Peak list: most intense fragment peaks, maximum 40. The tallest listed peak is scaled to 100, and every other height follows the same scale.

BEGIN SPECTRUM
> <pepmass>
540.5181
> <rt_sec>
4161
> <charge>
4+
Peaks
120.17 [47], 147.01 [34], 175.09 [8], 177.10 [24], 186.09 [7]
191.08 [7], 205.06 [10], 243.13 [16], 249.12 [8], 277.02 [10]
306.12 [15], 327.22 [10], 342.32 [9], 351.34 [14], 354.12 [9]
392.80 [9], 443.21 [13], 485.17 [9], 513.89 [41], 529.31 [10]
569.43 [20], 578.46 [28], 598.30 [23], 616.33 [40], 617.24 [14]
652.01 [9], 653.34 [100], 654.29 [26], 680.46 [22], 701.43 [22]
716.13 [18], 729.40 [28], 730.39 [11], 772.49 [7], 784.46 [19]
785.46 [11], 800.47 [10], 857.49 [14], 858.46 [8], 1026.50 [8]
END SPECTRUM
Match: SREGVSIAGFEGGQMPLHMR (prob. 99%)
Modifications: none | Precursor error: +1.0 ppm | Bonds covered: 13 of 19 | Source protein: Large ribosomal subunit protein uL15 (rplO, A0A147J9D6) | Position in protein: 40-59 | Observed mass: 2158.043 Da | Order taken from the database: S1-V5, G13-Q14, P16-L17
Matched peaks: 175.09 -> y1, 306.12 -> y2, 443.21 -> y3, 653.34 -> y5, 327.22 -> y5++, 784.46 -> y6, 392.80 -> y6++, 485.17 -> y8++, 1026.50 -> y9, 513.89 -> y9++, 578.46 -> y10++, 652.01 -> y11++, 680.46 -> y12++, 716.13 -> y13++, 529.31 -> b5, 616.33 -> b6, 729.40 -> b7, 800.47 -> b8, 857.49 -> b9, 569.43 -> y10-H2O++, 598.30 -> b6-H2O, 701.43 -> a7, 120.17 -> imm F, 617.24 -> b6 isotope, 654.29 -> y5 isotope, 730.39 -> b7 isotope, 785.46 -> y6 isotope, 858.46 -> b9 isotope

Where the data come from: Species in the dataset: Rhizobium sp. Leaf68 and Sphingomonas sp. Leaf257. The protease here was trypsin. Note that the data were acquired on Orbitrap Fusion with HCD fragmentation. Fragment tolerance: 0.5 m/z.